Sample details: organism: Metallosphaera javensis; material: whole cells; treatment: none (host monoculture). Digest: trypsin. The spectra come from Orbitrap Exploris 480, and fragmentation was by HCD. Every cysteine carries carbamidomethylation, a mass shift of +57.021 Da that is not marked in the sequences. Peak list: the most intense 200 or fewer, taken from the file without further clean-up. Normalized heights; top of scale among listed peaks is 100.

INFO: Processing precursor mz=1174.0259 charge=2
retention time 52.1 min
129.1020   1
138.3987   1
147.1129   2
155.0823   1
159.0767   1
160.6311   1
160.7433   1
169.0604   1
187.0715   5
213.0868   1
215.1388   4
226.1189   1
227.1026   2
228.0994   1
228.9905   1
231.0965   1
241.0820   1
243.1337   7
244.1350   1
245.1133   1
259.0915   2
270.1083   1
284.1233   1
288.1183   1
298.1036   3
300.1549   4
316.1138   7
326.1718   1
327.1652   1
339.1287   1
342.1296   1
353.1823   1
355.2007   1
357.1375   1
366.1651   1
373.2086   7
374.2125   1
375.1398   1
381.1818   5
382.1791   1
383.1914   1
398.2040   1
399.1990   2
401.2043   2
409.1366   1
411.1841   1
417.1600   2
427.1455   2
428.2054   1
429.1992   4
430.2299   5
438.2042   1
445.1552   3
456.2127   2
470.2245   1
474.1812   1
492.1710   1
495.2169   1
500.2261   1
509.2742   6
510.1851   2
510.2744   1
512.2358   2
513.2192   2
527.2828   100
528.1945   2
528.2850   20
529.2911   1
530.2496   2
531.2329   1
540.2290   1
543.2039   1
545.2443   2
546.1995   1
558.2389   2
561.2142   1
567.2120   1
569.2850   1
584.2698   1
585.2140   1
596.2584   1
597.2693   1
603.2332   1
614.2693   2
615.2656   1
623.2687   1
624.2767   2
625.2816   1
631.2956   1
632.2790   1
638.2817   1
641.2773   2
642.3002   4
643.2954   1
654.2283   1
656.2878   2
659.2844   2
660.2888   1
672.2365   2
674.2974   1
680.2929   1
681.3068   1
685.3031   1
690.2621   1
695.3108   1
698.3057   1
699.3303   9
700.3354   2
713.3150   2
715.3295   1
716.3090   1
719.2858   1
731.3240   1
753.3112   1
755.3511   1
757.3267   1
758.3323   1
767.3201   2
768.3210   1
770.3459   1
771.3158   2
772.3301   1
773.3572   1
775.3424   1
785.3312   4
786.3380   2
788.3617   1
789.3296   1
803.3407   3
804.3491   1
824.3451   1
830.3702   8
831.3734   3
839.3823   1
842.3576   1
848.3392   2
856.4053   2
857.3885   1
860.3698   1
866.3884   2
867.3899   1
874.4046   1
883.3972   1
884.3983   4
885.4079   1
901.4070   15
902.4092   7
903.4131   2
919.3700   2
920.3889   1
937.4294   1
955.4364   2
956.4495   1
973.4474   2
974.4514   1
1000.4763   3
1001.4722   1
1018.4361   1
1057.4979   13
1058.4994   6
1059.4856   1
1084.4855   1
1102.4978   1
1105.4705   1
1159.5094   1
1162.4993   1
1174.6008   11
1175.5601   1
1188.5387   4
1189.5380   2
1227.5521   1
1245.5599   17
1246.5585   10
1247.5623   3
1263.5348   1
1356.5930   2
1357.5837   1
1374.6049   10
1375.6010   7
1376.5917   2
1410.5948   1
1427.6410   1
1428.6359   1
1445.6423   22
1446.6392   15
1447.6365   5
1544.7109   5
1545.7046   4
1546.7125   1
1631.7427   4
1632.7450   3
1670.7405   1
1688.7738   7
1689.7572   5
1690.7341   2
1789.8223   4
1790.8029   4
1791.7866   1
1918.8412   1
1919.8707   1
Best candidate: LEGEETGSVAEGMGVAMGDPGPEK
How sure: very high
PTMs: none
Formula: C96H155N25O39S2
Monoisotopic mass: 2346.0355 Da
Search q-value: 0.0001
Measured neutral mass: 2346.037 Da
Peaks accounted for: 129.1020 y1-H2O, 147.1129 y1, 155.0823 int(PG), 159.0767 int(TG), 169.0604 int(EG-H2O), 187.0715 int(EG), 213.0868 int(DP), 215.1388 a2, 227.1026 int(PE), 231.0965 int(ET), 241.0820 int(EE-H2O), 243.1337 b2, 244.1350 b2 13C, 259.0915 int(EE), 270.1083 int(GDP), 284.1233 int(GPE), 288.1183 int(ETG), 298.1036 int(EGE-H2O), 300.1549 b3, 316.1138 int(EGE), 355.2007 y3-H2O, 373.2086 y3, 374.2125 y3 13C, 401.2043 a4, 411.1841 b4-H2O, 417.1600 int(GEET), 429.1992 b4, 430.2299 y4, 445.1552 int(EGEE), 509.2742 y5-H2O, 510.2744 y5-H2O 13C, 527.2828 y5, 528.2850 y5 13C, 529.2911 y5 13C2, 530.2496 a5, 540.2290 b5-H2O, 558.2389 b5, 631.2956 a6, 641.2773 b6-H2O, 659.2844 b6, 660.2888 b6 13C, 698.3057 b7-H2O, 699.3303 y7, 700.3354 y7 13C, 716.3090 b7, 775.3424 a8, 785.3312 b8-H2O, 786.3380 b8-H2O 13C, 803.3407 b8, 804.3491 b8 13C, 830.3702 y8, 831.3734 y8 13C, 883.3972 y9-H2O, 884.3983 b9-H2O, 885.4079 b9-H2O 13C, 901.4070 y9, 902.4092 y9 13C, 903.4131 y9 13C2, 955.4364 b10-H2O, 973.4474 b10, 974.4514 b10 13C, 1000.4763 y10, 1001.4722 y10 13C, 1057.4979 y11, 1058.4994 y11 13C, 1084.4855 b11-H2O, 1102.4978 b11, 1159.5094 b12, 1188.5387 y12, 1189.5380 y12 13C, 1227.5521 y13-H2O, 1245.5599 y13, 1246.5585 y13 13C, 1247.5623 y13 13C2, 1356.5930 y14-H2O, 1374.6049 y14, 1375.6010 y14 13C, 1427.6410 y15-H2O, 1428.6359 b15-H2O, 1445.6423 y15, 1446.6392 y15 13C, 1447.6365 y15 13C2, 1544.7109 y16, 1545.7046 y16 13C, 1546.7125 y16 13C2, 1631.7427 y17, 1632.7450 y17 13C, 1670.7405 y18-H2O, 1688.7738 y18, 1789.8223 y19, 1918.8412 y20